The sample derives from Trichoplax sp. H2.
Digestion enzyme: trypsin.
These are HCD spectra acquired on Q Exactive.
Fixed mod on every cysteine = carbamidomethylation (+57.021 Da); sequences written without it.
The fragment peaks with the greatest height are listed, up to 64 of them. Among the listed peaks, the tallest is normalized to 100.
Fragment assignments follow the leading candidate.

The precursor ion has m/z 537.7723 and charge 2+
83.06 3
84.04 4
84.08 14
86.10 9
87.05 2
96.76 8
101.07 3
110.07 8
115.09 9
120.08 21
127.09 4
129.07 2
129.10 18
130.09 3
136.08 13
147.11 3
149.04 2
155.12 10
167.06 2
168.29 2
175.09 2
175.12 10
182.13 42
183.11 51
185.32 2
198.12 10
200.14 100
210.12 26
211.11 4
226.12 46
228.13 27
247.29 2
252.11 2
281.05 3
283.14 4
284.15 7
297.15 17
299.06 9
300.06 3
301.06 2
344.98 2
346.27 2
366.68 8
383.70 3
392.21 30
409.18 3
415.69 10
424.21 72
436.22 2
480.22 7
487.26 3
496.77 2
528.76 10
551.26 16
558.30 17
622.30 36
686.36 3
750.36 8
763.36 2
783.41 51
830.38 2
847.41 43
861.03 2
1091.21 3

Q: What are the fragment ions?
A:
- 175.12: y1 +R
- 409.18: y3 +SM(+15.99)
- 480.22: y4 +A
- 551.26: y5 +A
- 622.30: y6 +A
- 750.36: y7 +Q
- 847.41: y8 +P
- 424.21: y8++
- 228.13: b2 +QV
- 487.26: y5-CH4SO
- 558.30: y6-CH4SO
- 686.36: y7-CH4SO
- 366.68: y7-H2O++
- 783.41: y8-CH4SO
- 830.38: y8-NH3
- 392.21: y8-CH4SO++
- 415.69: y8-NH3++
- 210.12: b2-H2O
- 211.11: b2-NH3
- 436.22: b4-NH3
- 101.07: a1
- 200.14: a2
- 198.12: int. PQ-CO
- 226.12: int. PQ
- 297.15: int. PQA
- 84.04: immonium Q-NH3

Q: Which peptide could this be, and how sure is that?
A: QVPQAAASM(+15.99)R
Probability: 99%
Also possible: none found

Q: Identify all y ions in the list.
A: y1, y3, y4, y5, y6, y7 and y8.